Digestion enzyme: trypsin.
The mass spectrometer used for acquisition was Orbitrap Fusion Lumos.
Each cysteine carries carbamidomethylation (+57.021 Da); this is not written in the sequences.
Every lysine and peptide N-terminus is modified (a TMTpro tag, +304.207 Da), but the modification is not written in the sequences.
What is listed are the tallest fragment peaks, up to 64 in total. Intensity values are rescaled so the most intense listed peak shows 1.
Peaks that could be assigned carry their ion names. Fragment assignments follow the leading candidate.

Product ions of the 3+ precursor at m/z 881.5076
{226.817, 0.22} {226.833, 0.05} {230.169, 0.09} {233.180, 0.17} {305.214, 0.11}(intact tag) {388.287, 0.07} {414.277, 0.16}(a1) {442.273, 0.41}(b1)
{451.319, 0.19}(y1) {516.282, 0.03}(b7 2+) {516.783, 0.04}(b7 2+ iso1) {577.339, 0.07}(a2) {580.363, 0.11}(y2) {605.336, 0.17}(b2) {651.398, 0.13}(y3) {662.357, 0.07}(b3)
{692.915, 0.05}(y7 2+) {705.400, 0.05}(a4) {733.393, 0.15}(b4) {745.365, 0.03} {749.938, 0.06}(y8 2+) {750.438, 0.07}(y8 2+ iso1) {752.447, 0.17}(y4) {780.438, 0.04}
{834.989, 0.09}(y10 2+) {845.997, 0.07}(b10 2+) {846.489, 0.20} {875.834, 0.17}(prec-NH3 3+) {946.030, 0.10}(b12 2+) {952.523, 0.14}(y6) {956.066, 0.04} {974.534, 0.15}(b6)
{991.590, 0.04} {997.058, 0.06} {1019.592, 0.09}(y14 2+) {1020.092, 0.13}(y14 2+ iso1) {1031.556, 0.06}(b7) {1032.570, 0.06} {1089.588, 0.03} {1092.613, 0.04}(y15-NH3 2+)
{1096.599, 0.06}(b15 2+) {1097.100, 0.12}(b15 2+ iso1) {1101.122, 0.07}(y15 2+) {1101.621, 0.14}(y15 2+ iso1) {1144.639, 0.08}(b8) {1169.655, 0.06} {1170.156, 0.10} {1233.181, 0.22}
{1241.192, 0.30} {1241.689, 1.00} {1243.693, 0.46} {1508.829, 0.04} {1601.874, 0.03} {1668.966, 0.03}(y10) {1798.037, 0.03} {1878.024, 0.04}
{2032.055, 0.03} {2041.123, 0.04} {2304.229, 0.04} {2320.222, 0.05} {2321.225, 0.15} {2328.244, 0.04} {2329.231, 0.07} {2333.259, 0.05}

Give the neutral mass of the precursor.
Result 2641.501 Da; calc: (m/z − 1.00728) × 3.

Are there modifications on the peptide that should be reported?
None.

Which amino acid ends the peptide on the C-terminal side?
Lysine, written K.

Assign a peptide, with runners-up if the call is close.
{"HYGALQGLNKAETAEK": "99%"}

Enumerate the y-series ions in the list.
y1, y2, y3, y4, y6, y7, y8, y10, y14 and y15.